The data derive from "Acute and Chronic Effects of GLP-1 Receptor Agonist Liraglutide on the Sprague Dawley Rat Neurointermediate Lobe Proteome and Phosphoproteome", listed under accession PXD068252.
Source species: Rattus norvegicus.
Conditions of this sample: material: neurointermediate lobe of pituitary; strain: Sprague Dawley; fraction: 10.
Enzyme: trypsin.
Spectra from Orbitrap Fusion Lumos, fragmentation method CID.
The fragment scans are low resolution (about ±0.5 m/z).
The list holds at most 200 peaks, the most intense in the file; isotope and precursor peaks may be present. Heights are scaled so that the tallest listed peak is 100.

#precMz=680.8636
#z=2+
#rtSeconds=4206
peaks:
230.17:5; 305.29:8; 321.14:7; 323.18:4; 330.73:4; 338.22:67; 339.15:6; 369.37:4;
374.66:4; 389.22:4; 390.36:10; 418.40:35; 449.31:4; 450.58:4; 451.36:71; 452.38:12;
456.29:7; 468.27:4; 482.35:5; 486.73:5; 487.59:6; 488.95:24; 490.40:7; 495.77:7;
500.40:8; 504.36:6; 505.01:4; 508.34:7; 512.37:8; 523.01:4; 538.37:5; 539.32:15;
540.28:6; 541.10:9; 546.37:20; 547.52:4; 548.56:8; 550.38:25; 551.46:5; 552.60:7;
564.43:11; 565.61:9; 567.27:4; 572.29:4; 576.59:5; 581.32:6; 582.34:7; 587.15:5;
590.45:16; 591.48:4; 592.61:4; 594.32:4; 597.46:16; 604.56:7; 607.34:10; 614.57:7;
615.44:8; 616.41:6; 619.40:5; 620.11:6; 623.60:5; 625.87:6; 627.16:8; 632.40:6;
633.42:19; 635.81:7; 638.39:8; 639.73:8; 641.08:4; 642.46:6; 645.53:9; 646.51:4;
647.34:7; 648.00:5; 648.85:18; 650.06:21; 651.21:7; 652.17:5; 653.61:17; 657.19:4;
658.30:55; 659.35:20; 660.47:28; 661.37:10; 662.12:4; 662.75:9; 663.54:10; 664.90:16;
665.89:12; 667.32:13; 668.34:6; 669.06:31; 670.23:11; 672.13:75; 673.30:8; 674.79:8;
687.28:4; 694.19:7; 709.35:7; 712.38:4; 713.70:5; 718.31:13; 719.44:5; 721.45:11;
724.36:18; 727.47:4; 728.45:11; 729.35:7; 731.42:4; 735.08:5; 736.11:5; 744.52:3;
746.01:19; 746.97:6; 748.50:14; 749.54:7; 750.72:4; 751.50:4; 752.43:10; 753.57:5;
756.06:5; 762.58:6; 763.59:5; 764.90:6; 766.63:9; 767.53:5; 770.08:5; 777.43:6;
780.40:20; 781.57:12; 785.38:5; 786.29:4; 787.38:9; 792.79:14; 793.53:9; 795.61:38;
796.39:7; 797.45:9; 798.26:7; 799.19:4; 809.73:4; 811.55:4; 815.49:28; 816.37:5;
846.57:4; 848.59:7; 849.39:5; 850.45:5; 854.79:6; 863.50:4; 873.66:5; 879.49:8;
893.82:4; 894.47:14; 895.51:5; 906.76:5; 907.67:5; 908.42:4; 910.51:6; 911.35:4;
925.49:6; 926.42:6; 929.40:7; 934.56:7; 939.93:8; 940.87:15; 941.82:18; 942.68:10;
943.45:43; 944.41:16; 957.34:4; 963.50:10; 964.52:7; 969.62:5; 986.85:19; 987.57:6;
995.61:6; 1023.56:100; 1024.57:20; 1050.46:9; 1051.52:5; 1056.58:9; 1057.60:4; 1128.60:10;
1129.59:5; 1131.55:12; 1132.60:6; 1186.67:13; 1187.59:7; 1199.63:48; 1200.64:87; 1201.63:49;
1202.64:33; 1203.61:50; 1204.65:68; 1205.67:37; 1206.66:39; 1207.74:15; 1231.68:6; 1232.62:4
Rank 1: (tmtpro)-LQSFNEYR
Confidence in the match: 99%
Modifications: a TMTpro tag on the N-terminus
Molecular formula: C55[13C]7H94N14[15N]2O18
Calculated monoisotopic mass: 1359.7108 Da
Mass error: +1.4 ppm
Intensity explained: 23%
Bonds covered: 7 of 7
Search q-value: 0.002
Source protein: Prostaglandin G/H synthase 1 (Ptgs1, Q63921)
Location: 462-469
Measured neutral mass: 1359.713 Da
Fragment matches:
y2-NH3: 321.14
y2: 338.22
a1: 390.36
b1: 418.40
b2: 546.37
b2 isotope: 547.52
y4: 581.32
b3-H2O: 615.44
b3: 633.42
p-H2O²⁺: 672.13
y5: 728.45
b4: 780.40
b4 isotope: 781.57
y6: 815.49
y6 isotope: 816.37
b5: 894.47
b5 isotope: 895.51
y7-NH3: 926.42
y7: 943.45
y7 isotope: 944.41
b6: 1023.56
b6 isotope: 1024.57
b7: 1186.67
b7 isotope: 1187.59